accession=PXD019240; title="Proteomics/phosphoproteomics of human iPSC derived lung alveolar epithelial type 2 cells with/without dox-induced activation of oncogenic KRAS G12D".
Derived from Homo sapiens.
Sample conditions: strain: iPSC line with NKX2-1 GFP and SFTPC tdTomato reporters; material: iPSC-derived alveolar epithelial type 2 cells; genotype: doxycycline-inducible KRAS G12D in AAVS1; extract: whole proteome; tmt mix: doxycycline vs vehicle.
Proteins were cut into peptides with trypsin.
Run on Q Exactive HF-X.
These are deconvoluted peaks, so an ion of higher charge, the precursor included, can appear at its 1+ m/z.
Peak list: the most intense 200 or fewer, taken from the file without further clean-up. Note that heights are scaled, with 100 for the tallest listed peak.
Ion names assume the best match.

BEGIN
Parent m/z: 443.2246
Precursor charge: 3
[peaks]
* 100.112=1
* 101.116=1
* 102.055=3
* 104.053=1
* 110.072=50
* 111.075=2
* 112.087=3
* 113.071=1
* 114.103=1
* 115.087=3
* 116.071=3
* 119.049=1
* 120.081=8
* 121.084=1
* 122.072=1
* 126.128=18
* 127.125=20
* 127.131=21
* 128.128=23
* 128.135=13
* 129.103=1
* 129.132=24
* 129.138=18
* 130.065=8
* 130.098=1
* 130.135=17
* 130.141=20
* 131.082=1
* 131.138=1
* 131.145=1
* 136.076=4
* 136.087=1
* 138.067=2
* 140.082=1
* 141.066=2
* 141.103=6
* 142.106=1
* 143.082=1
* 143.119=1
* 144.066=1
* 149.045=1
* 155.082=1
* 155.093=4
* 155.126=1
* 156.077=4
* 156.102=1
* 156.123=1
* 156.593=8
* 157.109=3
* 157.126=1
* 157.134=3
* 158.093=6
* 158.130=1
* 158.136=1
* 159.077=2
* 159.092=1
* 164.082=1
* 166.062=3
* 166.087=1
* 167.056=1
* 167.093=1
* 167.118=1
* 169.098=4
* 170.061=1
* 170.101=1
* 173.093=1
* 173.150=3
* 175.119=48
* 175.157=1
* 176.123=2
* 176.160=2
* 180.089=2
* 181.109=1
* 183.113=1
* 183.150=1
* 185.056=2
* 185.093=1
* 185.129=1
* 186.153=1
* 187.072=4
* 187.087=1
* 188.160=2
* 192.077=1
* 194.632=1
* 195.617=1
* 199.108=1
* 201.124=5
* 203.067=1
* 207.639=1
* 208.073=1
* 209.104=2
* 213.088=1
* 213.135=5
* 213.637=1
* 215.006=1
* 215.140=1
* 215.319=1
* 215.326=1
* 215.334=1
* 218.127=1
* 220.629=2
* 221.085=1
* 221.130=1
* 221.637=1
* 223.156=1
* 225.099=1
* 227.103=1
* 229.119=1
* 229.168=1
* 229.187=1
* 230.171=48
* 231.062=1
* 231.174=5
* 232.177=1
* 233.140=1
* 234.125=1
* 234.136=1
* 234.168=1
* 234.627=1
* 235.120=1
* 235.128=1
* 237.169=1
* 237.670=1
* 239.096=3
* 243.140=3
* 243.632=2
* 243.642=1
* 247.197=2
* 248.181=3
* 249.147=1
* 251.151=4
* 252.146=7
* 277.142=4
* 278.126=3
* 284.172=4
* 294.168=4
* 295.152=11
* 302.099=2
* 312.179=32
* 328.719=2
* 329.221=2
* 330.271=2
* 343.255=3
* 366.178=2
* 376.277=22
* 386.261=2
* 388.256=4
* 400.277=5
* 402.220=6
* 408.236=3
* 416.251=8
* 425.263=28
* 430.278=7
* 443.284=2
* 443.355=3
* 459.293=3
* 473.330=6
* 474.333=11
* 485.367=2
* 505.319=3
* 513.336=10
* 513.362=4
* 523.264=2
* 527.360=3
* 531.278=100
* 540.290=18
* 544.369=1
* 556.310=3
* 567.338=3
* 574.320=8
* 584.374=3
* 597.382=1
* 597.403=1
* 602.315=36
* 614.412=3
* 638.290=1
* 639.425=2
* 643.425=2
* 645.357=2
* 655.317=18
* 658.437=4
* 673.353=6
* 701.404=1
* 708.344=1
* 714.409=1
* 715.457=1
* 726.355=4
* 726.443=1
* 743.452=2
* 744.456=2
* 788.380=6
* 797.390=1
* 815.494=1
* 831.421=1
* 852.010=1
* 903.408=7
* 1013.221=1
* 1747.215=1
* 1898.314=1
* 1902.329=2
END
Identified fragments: y1 +R (175.119), y2 +H (312.179), y2++ (156.593), y3 +I (425.263), y3++ (213.135), y4 +D (540.290), y5 +D (655.317), y6 +A (726.355), y7 +A (797.390), b1 +[+229.1629]-W (416.251), b2 +D (531.278), b3 +A (602.315), b4 +A (673.353), b5 +D (788.380), b6 +D (903.408), y1-H2O (157.109), y1-NH3 (158.093), y2-H2O (294.168), y2-NH3 (295.152), y3-NH3 (408.236), y4-NH3 (523.264), y5-NH3 (638.290), y6-H2O (708.344), a1 (388.256), a3 (574.320), a4 (645.357), internal AA-CO (115.087), internal AA (143.082), internal DA-CO (159.077), internal DA (187.072), internal DI-CO (201.124), internal DD-CO (203.067), internal IH-CO (223.156), internal DI (229.119), internal DD (231.062), internal IH (251.151), internal ADD (302.099), internal DIH (366.178), Imm-H (110.072), Imm-R-NH3 (112.087), Imm-W (159.092), intact tag (230.171), reporter ion (126.128), reporter ion (127.125), reporter ion (127.131), reporter ion (128.128), reporter ion (128.135), reporter ion (129.132), reporter ion (129.138), reporter ion (130.135), reporter ion (130.141), reporter ion (131.138), reporter ion (131.145), Imm-H 13C (111.075), y1 13C (176.123), y3++ 13C (213.637), intact tag 13C (231.174), intact tag 13C2 (232.177)
Top hit: [+229.1629]-WDAADDIHR
Assignment confidence: very strong
Close rivals: none in contention
Explained intensity: 71% | Bond coverage: 8 of 8 | Residues the ladder does not order: none